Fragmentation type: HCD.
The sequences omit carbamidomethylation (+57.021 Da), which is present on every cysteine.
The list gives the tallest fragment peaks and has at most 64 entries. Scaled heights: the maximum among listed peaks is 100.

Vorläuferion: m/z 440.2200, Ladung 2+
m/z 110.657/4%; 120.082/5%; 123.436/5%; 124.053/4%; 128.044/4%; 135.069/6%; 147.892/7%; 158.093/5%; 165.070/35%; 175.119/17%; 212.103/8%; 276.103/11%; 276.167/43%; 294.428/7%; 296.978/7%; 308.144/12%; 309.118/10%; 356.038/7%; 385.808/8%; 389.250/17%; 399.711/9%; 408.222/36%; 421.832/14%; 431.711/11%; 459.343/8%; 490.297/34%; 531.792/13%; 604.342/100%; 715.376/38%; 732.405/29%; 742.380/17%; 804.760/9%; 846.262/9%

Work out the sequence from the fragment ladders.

Precursor neutral mass is 878.425 Da (m/z 440.2200, charge state 2+).

y ions: C-terminus first, starting mass water plus a proton (19.018):
y1 175.119: +156.101 = R
y2 276.167: +101.048 = T
y3 389.250: +113.083 = L/I
y4 490.297: +101.047 = T
y5 604.342: +114.045 = N
y6 732.405: +128.063 = Q
Taking the last y ion from MH+ leaves 147.03 = M(+15.99)

The matched sequence, M(+15.99)QNTLTR, has a theoretical mass of 878.428 Da. Caveat: nothing in these steps tells L from I.

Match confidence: 0.90
Annotation: y1-NH3 at 158.093, y1 at 175.119, b2-CH4SO at 212.103, b2 at 276.103, y2 at 276.167, y3 at 389.250, parent-CH4SO(2+) at 408.222, parent-NH3(2+) at 431.711, y4 at 490.297, y5 at 604.342, y6-NH3 at 715.376, y6 at 732.405